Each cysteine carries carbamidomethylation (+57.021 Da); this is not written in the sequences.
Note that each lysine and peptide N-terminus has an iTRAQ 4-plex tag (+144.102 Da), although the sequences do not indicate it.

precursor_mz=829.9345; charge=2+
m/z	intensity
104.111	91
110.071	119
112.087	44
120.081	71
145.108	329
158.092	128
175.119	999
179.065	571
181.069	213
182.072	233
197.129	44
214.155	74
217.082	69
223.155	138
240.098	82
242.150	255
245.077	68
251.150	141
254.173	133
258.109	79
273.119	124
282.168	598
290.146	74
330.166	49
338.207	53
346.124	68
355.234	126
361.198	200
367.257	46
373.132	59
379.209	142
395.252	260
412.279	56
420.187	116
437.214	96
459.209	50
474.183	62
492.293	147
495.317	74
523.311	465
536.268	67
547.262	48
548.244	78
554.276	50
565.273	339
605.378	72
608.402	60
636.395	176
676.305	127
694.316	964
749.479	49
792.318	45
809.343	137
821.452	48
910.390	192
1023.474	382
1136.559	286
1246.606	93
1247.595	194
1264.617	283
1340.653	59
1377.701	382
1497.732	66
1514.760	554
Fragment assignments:
175.119,y1 +R
290.146,y2 +D
437.214,y3 +F
565.273,y4 +Q
694.316,y5 +E
809.343,y6 +D
910.390,y7 +T
1023.474,y8 +L
1136.559,y9 +I
1264.617,y10 +Q
1377.701,y11 +I
282.168,b1 +H
395.252,b2 +I
523.311,b3 +Q
636.395,b4 +I
749.479,b5 +L
158.092,y1-NH3
273.119,y2-NH3
420.187,y3-NH3
547.262,y4-H2O
548.244,y4-NH3
676.305,y5-H2O
792.318,y6-NH3
1246.606,y10-H2O
1247.595,y10-NH3
254.173,a1
367.257,a2
495.317,a3
608.402,a4
214.155,internal IQ-CO
217.082,internal TD
240.098,internal EQ-H2O
242.150,internal IQ
245.077,internal DE
258.109,internal EQ
330.166,internal LTD
346.124,internal TDE
355.234,internal IQI
459.209,internal LTDE
474.183,internal TDEQ
110.071,immonium H
112.087,immonium R-NH3
120.081,immonium F
145.108,whole tag
Sequences that fit:
1. HIQILTDEQFDR	0.99
Modifications: only the fixed ones
Chemical formula: C70[13C]3H115N20[15N]O23
Theoretical neutral mass: 1657.8546 Da
Precursor error: -0.1 ppm
Backbone bonds with an ion: 11 of 11
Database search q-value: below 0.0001
Species: Mus musculus
Precursor neutral mass: 1657.854 Da
Order not shown by the fragments: none

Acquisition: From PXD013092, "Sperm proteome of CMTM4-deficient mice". The specimen is from Mus musculus. Experimental condition: material: sperm; itraq mix: Cmtm4 knockout and wild type. The protein sample was treated with trypsin for digestion. Run on Q Exactive.